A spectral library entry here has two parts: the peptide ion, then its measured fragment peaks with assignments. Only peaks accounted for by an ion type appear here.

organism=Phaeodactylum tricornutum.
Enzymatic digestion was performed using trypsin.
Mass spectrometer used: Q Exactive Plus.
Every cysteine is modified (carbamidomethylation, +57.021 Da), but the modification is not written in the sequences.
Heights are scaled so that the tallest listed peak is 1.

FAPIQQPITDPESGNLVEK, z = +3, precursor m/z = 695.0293
147.112 0.328 y1
191.117 0.314 a2
219.112 0.217 b2
258.144 0.170 y2-H2O
276.155 0.193 y2
294.181 0.108 internal PIT-H2O
312.190 0.145 internal PIT
314.134 0.107 internal TDP
316.164 0.126 b3
339.202 0.498 internal PIQ
372.187 0.104 internal SGNL
375.223 0.112 y3
427.216 0.280 internal PITD
467.259 0.742 internal PIQQ
477.748 0.101 y9-H2O 2+
486.752 0.547 y9 2+
557.306 0.117 b5
598.283 0.213 internal PESGNL
659.374 0.184 y6
685.365 0.371 b6
746.403 0.722 y7
857.437 0.132 y8-H2O
875.441 0.294 y8
972.499 1.000 y9
1087.526 0.148 y10
1188.572 0.283 y11
Estimated probability: 0.99

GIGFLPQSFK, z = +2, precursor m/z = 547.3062
84.045 0.062 immonium Q-NH3
84.081 0.098 immonium K-NH3
86.097 0.937 immonium L/I
101.071 0.082 immonium Q
120.081 0.385 immonium F
129.102 0.168 y1-H2O
130.086 0.069 y1-NH3
143.117 1.000 a2
147.112 0.150 y1
171.112 0.226 b2
177.102 0.113 internal GF-CO
205.096 0.072 internal GF
226.117 0.105 internal PQ
228.133 0.123 b3
294.179 0.035 y2
295.138 0.037 internal PQS-H2O
313.149 0.092 internal PQS
318.180 0.044 internal IGF
347.206 0.073 a4
375.200 0.048 b4
381.212 0.143 y3
460.218 0.040 internal PQSF
492.245 0.028 y4-NH3
509.270 0.031 y4
538.299 0.039 precursor-H2O 2+
588.312 0.048 y5-H2O
606.322 0.521 y5
719.405 0.116 y6
923.495 0.176 y8
Estimated probability: 0.99